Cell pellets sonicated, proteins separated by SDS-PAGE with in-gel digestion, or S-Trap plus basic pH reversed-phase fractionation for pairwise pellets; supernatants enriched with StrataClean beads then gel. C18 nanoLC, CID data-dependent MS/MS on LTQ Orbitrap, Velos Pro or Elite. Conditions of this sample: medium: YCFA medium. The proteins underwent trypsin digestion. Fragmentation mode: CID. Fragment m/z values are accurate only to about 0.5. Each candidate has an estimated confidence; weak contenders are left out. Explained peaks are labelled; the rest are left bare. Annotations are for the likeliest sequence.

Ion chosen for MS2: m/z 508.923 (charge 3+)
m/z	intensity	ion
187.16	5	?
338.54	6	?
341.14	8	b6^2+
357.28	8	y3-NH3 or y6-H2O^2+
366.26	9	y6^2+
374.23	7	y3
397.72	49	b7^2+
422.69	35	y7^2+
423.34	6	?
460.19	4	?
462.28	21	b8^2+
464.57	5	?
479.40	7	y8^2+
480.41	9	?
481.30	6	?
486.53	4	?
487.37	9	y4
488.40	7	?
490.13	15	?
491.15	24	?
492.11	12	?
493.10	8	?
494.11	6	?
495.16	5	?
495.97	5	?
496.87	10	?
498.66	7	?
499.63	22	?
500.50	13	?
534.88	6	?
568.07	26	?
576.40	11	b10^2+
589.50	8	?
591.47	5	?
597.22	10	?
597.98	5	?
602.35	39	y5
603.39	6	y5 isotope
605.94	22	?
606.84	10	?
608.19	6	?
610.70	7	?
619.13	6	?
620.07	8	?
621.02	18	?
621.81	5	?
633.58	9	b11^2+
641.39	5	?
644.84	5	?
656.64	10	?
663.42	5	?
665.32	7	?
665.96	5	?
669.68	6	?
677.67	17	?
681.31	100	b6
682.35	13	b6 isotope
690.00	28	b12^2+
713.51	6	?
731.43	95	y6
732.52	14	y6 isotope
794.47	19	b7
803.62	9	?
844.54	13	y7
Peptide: HDADELLEDLNIK 0.99
Modifications: none
Formula: C65H105N17O25
Matched intensity: 56%
Cleavages seen: 8 of 12
From protein: Zinc-ribbon domain-containing protein (SAMN02745229_03081, A0A1M6B3I8)
Protein's organism: Butyrivibrio fibrisolvens
Observed mass: 1523.747 Da